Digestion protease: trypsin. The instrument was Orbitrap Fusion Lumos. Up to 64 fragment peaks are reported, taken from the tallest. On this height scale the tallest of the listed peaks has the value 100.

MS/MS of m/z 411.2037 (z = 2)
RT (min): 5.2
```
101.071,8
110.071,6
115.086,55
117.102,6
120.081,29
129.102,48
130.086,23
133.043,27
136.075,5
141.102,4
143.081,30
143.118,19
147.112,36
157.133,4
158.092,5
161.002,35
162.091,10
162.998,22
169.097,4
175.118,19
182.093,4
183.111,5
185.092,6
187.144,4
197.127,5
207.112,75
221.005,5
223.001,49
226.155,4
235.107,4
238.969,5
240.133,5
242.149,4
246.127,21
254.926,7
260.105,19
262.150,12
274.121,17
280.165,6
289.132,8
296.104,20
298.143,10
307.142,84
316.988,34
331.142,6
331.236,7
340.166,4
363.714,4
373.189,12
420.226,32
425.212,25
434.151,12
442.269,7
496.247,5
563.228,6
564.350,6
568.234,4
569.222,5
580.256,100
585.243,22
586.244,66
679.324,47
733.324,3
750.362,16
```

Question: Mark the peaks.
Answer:
147.112 → y1
307.142 → y2
420.226 → y3
580.256 → y4
679.324 → y5
340.166 → y5++
750.362 → y6
143.081 → b2
242.149 → b3
129.102 → y1-H2O
130.086 → y1-NH3
289.132 → y2-H2O
563.228 → y4-NH3
115.086 → a2
331.142 → internal AVC(cam)
373.189 → internal VC(cam)L
434.151 → internal C(cam)LC(cam)
133.043 → Imm-C(cam)

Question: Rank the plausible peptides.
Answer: AAVC(cam)LC(cam)K
P(correct): 0.99

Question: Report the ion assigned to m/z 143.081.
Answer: m/z 143.081 is due to b2, that is, the first 2 residues (AA), charge 1+.

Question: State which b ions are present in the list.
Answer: b2 and b3.

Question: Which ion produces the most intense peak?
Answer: Identity of m/z 580.256: y4 - the last 4 residues (CLCK), charge 1+.

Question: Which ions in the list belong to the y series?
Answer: y1, y2, y3, y4, y5 and y6.